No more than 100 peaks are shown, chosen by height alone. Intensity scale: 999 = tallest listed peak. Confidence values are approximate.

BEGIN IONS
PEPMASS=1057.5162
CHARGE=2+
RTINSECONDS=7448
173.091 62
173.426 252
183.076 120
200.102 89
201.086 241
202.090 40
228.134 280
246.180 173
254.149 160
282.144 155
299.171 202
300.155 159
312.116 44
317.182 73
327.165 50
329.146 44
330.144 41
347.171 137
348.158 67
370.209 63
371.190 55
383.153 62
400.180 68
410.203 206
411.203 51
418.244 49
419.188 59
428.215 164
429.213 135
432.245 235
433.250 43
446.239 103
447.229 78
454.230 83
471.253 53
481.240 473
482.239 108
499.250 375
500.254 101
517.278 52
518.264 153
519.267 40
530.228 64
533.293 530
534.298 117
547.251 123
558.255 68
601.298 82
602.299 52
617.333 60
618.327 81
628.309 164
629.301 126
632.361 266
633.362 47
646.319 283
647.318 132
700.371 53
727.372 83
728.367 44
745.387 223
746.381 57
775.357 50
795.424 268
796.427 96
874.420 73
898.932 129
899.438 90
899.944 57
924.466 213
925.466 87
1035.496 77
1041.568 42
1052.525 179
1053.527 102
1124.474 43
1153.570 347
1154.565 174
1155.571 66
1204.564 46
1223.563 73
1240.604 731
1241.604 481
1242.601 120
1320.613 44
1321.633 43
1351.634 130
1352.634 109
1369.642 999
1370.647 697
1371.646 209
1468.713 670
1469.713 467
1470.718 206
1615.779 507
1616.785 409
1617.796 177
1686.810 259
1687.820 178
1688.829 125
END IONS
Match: EAVQAFVESTQEYVTGEVK [secure, 99%]
Mods: none; Formula: C93H144N22O34; Monoisotopic mass: 2113.0215 Da; Share of listed intensity explained: 84%; Backbone bonds with an ion: 15 of 18; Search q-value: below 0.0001; Precursor neutral mass: 2113.018 Da; Stretches of unproven order: E1-A2, G16-E17, V18-K19
Annotation: y2 at 246.180 | y4 at 432.245 | y5 at 533.293 | y6 at 632.361 | y7 at 795.424 | y8 at 924.466 | y9 at 1052.525 | y10 at 1153.570 | y11 at 1240.604 | y12 at 1369.642 | y13 at 1468.713 | y14 at 1615.779 | y15 at 1686.810 | b2 at 201.086 | b3 at 300.155 | b4 at 428.215 | b5 at 499.250 | b6 at 646.319 | b7 at 745.387 | y9-NH3 at 1035.496 | y12-H2O at 1351.634 | y16-H2O^2 at 898.932 | b2-H2O at 183.076 | b3-H2O at 282.144 | b4-H2O at 410.203 | b5-H2O at 481.240 | b6-H2O at 628.309 | b7-H2O at 727.372 | a2 at 173.091 | a5 at 471.253 | a6 at 618.327 | int(QA) at 200.102 | int(VQ) at 228.134 | int(AVQ) at 299.171 | int(QAF) at 347.171 | int(AVQA) at 370.209 | int(VQAF) at 446.239 | b2 13C at 202.090 | b4-H2O 13C at 411.203 | y4 13C at 433.250 | b5-H2O 13C at 482.239 | b5 13C at 500.254 | y5 13C at 534.298 | y6 13C at 633.362 | b6 13C at 647.318 | y7 13C at 796.427 | y16-H2O^2 13C at 899.438 | y16-H2O^2 13C2 at 899.944 | y8 13C at 925.466 | y9 13C at 1053.527 | y10 13C at 1154.565 | y10 13C2 at 1155.571 | y11 13C at 1241.604 | y11 13C2 at 1242.601 | y12-H2O 13C at 1352.634 | y12 13C at 1370.647 | y12 13C2 at 1371.646 | y13 13C at 1469.713 | y13 13C2 at 1470.718 | y14 13C at 1616.785 | y14 13C2 at 1617.796 | y15 13C at 1687.820 | y15 13C2 at 1688.829

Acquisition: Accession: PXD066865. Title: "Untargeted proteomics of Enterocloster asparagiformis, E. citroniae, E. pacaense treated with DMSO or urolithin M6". Proteolytic enzyme: trypsin. MS instrument: Orbitrap Fusion.